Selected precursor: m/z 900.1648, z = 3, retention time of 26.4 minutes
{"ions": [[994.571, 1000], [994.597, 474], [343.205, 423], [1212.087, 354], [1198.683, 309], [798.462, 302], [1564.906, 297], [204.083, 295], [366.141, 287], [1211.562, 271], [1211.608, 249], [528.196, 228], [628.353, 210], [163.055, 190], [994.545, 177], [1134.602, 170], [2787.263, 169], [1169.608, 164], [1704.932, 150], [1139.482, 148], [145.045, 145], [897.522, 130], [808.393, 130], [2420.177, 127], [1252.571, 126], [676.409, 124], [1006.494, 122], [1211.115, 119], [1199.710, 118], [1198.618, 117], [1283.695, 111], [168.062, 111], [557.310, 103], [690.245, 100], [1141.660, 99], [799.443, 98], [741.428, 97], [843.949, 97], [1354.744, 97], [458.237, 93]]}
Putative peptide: YGKTLIANDGTPLGVGFPVGIAVDPAR
Conf.: 90%
Modifications: none | Calculated mass: 2697.4490 Da | Precursor mass error: +8.7 ppm | Explained intensity: 48% | Observed mass: 2697.473 Da | Stretches of unproven order: Y1-I6, A7-T11, P12-L13, G14-V15, P25-R27
What each peak is: y3 = 343.205, y4 = 458.237, y5 = 557.310, y6 = 628.353, y7 = 741.428, y8 = 798.462, y9 = 897.522, y10 = 994.571, y11 = 1141.660, y12 = 1198.683, y14 = 1354.744, y16 = 1564.906, b6 = 676.409, b11 = 1134.602, y18-H2O = 1704.932, b17-H2O++ = 843.949, b24-H2O++ = 1169.608

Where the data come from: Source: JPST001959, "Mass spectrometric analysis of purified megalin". The sample was obtained from Rattus rattus. Recorded for this sample: extract: purified megalin with co-purified proteins. Protein cleavage by trypsin. Note that the instrument was TripleTOF 5600.